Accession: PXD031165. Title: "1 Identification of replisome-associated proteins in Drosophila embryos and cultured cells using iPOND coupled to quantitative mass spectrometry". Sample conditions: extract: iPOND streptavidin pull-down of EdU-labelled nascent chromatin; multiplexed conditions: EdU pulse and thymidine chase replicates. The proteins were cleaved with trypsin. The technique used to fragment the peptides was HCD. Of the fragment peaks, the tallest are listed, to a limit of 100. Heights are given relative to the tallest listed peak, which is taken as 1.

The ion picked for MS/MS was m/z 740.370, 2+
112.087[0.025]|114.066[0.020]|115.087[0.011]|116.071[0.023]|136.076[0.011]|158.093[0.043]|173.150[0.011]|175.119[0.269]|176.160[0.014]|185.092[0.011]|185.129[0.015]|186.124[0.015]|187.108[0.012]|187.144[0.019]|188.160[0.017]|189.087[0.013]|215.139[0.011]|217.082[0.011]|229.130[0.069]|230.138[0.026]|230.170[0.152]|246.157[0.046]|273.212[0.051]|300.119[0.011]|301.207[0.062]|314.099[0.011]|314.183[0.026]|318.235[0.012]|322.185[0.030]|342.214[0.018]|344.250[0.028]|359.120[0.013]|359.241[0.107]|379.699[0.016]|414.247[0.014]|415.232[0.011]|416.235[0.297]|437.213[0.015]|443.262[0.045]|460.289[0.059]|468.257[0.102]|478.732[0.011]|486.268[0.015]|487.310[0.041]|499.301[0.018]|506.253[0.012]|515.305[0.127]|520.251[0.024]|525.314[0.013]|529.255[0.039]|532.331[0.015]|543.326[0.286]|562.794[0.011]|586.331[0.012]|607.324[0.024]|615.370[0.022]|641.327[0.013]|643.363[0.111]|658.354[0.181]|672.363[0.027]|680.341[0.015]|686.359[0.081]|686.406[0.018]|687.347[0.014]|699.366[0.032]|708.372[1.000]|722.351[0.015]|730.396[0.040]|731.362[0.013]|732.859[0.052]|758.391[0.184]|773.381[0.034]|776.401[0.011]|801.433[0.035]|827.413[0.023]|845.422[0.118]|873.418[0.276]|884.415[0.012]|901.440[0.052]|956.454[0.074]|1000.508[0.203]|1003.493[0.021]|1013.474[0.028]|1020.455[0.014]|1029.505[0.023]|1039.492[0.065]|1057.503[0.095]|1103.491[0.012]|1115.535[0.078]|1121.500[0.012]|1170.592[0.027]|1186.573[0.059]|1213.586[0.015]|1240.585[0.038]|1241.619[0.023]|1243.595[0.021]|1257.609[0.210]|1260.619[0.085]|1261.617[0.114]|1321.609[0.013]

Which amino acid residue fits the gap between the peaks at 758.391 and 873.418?
Measured gap 115.027 versus residue mass 115.027: a match to aspartate (D).

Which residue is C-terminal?
Arginine, written R.

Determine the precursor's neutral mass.
From (m/z − 1.00728) × 2 we get 1478.725 Da.

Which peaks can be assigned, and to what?
175.119 y1 | 246.157 y2 | 359.241 y3 | 460.289 y4 | 607.324 y5 | 722.351 y6 | 301.207 b1 | 416.235 b2 | 515.305 b3 | 643.363 b4 | 758.391 b5 | 873.418 b6 | 1020.455 b7 | 1121.500 b8 | 158.093 y1-NH3 | 229.130 y2-NH3 | 342.214 y3-NH3 | 443.262 y4-NH3 | 543.326 y5-CH4SO | 658.354 y6-CH4SO | 773.381 y7-CH4SO | 901.440 y8-CH4SO | 1000.508 y9-CH4SO | 1115.535 y10-CH4SO | 956.454 b7-CH4SO | 1057.503 b8-CH4SO | 1103.491 b8-H2O | 1170.592 b9-CH4SO | 1241.619 b10-CH4SO | 273.212 a1 | 487.310 a3 | 615.370 a4 | 730.396 a5 | 845.422 a6 | 708.372 precursor-CH4SO++ | 731.362 precursor-H2O++ | 359.120 int(QDD) | 112.087 R-NH3 immonium | 230.170 whole tag

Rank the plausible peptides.
[TMT6plex]-ADVQDDM[Oxidation]TIAR [very high]

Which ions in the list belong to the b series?
b1, b2, b3, b4, b5, b6, b7 and b8.